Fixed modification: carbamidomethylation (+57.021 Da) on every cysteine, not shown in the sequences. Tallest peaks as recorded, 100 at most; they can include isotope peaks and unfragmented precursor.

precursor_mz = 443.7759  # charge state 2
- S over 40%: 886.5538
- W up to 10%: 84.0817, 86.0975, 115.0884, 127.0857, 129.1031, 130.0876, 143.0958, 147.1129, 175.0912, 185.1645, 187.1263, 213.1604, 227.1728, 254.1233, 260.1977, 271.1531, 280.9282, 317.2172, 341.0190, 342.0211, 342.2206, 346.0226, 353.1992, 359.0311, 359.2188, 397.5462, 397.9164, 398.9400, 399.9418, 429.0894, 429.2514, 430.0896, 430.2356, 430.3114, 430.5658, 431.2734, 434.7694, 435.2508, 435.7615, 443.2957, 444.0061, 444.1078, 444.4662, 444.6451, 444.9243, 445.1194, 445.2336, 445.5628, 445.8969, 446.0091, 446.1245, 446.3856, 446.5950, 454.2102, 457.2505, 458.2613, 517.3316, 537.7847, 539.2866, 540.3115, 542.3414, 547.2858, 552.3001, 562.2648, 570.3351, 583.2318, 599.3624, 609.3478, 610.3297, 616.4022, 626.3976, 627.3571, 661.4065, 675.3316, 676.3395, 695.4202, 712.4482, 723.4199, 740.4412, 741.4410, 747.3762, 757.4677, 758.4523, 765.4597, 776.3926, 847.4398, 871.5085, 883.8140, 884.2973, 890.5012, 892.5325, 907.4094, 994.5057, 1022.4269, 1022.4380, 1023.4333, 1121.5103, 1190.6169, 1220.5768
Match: NRVSLGLK
Confidence: fairly confident, 90%
Molecular formula: C38H71N13O11 | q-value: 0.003 | Precursor neutral mass: 885.537 Da | Residues whose order the peaks leave open: N1-R2
Ions assigned:
ion	m/z
b6	627.3571
b7	740.4412
a7	712.4482
y1	147.1129
Imm-L/I	86.0975
y1-NH3	130.0876
y1-H2O	129.1031
b5	570.3351
a5	542.3414
Imm-K-NH3	84.0817
y6	616.4022
a6	599.3624
b7 M+1	741.4410
b4	457.2505
b2	271.1531
b6-NH3	610.3297
y5	517.3316
b2-NH3	254.1233
y3	317.2172
prec-H2O^2	434.7694
b6-H2O	609.3478
b3-NH3	353.1992
a3	342.2206
b7-NH3	723.4199
y2	260.1977

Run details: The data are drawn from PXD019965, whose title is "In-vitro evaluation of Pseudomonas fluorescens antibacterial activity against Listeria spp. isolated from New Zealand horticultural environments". Sample from Pseudomonas fluorescens. Conditions of this sample: material: cells; medium: BHI broth; time: 24 h growth; extract: whole-cell lysate, tryptic digest. The proteins were cleaved with trypsin. Instrument of acquisition: TripleTOF 6600.